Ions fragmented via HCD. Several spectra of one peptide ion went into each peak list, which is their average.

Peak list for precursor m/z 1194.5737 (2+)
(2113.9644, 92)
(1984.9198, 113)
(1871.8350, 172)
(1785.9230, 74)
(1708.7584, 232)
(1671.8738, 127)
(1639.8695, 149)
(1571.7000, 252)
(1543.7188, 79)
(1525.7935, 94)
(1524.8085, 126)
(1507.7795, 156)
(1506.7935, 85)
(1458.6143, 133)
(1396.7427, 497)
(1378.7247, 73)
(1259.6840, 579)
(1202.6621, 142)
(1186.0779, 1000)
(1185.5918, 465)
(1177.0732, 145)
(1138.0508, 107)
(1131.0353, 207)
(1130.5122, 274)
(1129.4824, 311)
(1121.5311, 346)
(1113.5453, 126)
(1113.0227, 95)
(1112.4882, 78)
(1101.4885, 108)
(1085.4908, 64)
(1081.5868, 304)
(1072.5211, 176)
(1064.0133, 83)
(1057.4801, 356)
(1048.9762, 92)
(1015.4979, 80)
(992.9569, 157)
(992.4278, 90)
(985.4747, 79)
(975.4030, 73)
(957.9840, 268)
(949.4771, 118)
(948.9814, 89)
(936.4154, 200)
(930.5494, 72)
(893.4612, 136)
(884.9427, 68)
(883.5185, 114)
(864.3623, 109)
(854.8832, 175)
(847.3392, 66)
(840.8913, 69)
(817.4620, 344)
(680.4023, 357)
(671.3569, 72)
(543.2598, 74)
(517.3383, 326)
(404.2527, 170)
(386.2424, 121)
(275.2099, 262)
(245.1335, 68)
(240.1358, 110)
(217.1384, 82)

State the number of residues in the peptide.
The peptide is 20 residues long.

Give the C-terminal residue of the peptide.
That is lysine (K).

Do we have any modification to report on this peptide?
Modifications to report: none.

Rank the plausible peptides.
{"IMNDENFQHGGTNIHYLEKK": 0.99}

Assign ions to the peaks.
275.2099 (y2); 404.2527 (y3); 517.3383 (y4); 680.4023 (y5); 817.4620 (y6); 930.5494 (y7); 1202.6621 (y10); 1259.6840 (y11); 1396.7427 (y12); 1524.8085 (y13); 1671.8738 (y14); 1785.9230 (y15); 893.4612 (y15++); 957.9840 (y16++); 1015.4979 (y17++); 1072.5211 (y18++); 1138.0508 (y19++); 245.1335 (b2); 864.3623 (b7); 992.4278 (b8); 1129.4824 (b9); 1458.6143 (b13); 1571.7000 (b14); 1708.7584 (b15); 854.8832 (b15++); 1871.8350 (b16); 936.4154 (b16++); 1984.9198 (b17); 992.9569 (b17++); 2113.9644 (b18); 1057.4801 (b18++); 1121.5311 (b19++); 386.2424 (y3-H2O); 1378.7247 (y12-H2O); 1506.7935 (y13-H2O); 1507.7795 (y13-NH3); 884.9427 (y15-NH3++); 948.9814 (y16-H2O++); 949.4771 (y16-NH3++); 1064.0133 (y18-NH3++); 847.3392 (b7-NH3); 975.4030 (b8-NH3); 1048.9762 (b18-NH3++); 1113.0227 (b19-NH3++); 217.1384 (a2); 1101.4885 (a9); 1543.7188 (a14); 1186.0779 (precursor-NH3++); 543.2598 (int(HYLE)); 1525.7935 (y13 M+1)

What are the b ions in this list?
b2, b7, b8, b9, b13, b14, b15, b16, b17, b18 and b19.

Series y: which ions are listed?
y2, y3, y4, y5, y6, y7, y10, y11, y12, y13, y14, y15, y16, y17, y18 and y19.

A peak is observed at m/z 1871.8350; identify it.
That peak, m/z 1871.8350, is b16: the first 16 residues (IMNDENFQHGGTNIHY), charge 1+.